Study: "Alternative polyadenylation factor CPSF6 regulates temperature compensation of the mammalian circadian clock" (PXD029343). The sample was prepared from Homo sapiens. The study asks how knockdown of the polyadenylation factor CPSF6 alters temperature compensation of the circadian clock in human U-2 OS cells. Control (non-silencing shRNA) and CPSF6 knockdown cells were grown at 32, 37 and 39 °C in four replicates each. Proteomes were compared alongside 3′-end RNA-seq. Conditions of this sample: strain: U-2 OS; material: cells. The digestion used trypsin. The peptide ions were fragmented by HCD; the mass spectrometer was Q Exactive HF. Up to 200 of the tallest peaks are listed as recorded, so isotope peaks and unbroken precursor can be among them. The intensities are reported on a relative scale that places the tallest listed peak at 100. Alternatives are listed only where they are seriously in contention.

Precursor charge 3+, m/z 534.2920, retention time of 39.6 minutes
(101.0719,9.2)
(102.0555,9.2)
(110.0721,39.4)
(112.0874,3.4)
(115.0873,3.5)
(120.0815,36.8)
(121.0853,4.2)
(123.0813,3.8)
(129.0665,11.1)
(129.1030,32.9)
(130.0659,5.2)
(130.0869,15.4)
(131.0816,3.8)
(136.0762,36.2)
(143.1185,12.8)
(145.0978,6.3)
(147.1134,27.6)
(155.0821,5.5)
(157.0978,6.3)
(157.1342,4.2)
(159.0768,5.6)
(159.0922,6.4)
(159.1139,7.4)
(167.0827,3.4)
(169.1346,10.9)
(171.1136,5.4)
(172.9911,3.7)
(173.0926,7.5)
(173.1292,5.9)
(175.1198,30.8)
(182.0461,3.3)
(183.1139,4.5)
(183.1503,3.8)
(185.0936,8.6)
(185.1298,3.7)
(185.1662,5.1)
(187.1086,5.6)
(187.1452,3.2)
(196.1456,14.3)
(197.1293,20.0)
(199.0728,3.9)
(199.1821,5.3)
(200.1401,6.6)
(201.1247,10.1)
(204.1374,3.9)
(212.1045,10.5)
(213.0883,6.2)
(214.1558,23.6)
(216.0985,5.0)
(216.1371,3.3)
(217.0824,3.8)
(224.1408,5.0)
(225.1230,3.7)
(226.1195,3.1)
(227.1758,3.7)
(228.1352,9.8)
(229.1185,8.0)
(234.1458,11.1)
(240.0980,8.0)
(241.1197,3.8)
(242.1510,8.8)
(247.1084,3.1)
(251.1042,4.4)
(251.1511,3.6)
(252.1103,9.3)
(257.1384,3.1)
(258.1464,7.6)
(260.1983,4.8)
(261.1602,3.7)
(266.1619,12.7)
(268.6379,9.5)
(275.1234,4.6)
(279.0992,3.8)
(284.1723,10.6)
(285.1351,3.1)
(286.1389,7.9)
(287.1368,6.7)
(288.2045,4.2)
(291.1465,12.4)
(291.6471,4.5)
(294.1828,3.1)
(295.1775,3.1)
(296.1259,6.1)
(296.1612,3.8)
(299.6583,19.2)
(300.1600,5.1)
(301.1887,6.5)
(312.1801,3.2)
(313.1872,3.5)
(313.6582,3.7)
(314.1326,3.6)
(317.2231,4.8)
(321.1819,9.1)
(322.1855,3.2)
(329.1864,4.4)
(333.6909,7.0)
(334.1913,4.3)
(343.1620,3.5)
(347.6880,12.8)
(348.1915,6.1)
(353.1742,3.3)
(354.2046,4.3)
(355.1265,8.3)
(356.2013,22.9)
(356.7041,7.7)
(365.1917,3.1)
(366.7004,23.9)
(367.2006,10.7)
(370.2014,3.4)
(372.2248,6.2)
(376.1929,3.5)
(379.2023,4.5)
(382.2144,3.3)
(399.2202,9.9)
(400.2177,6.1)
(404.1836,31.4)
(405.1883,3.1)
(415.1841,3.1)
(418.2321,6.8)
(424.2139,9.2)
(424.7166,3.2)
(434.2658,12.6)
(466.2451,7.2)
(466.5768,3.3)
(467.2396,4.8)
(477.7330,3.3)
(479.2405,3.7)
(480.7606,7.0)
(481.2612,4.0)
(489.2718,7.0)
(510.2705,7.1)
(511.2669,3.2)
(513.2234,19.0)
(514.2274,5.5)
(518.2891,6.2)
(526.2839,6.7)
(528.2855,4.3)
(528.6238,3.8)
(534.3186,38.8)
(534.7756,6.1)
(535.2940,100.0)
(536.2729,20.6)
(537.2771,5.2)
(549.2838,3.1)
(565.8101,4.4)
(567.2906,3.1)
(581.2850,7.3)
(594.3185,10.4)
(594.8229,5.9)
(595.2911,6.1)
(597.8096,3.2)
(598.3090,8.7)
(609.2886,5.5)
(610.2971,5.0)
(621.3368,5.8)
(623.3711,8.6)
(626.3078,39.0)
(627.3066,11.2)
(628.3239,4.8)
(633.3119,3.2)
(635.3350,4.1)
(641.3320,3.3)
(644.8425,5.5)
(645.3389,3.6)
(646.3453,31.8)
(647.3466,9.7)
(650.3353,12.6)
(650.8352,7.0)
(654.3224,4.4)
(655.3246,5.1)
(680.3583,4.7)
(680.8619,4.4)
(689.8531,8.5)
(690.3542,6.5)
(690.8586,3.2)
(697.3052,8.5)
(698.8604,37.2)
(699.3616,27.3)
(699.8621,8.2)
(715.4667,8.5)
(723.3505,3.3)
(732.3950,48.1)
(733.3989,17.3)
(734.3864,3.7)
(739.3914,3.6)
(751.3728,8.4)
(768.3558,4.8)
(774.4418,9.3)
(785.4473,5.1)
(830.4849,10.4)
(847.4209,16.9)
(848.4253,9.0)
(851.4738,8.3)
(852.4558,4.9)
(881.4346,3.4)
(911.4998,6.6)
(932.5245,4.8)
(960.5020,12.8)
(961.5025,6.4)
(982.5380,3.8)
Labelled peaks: 175.1198 y(1) | 312.1801 y(2) | 536.2729 y(4) | 268.6379 y(4) 2+ | 635.3350 y(5) | 732.3950 y(6) | 366.7004 y(6) 2+ | 847.4209 y(7) | 424.2139 y(7) 2+ | 960.5020 y(8) | 480.7606 y(8) 2+ | 565.8101 y(10) 2+ | 594.3185 y(11) 2+ | 644.8425 y(12) 2+ | 680.3583 y(13) 2+ | 242.1510 b(2) | 313.1872 b(3) | 528.2855 b(6) | 224.1408 b(2)-H2O | 225.1230 b(2)-NH3 | 295.1775 b(3)-H2O | 296.1612 b(3)-NH3 | 510.2705 b(6)-H2O | 851.4738 b(9)-H2O | 852.4558 b(9)-NH3 | 101.0719 a(1) | 214.1558 a(2) | 216.0985 int. TGG | 228.1352 int. GGI | 287.1368 int. ATGG | 329.1864 int. TGGI | 334.1913 int. PVH | 110.0721 immonium H | 112.0874 immonium R-NH3 | 367.2006 y(6) 2+ iso1 | 424.7166 y(7) 2+ iso1 | 481.2612 y(8) 2+ iso1 | 537.2771 y(4) iso1 | 594.8229 y(11) 2+ iso1 | 645.3389 y(12) 2+ iso1 | 680.8619 y(13) 2+ iso1 | 733.3989 y(6) iso1 | 848.4253 y(7) iso1 | 961.5025 y(8) iso1
Candidate: QIATGGIIDPVHSHR
Probability: 0.99
Also possible: nothing close
Modifications: none; Calculated mass: 1599.8481 Da; Mass error: +3.8 ppm; Cleavages seen: 12 of 14; Cleavage: one end was not made by the enzyme; Order not shown by the fragments: Q1-I2, H12-S13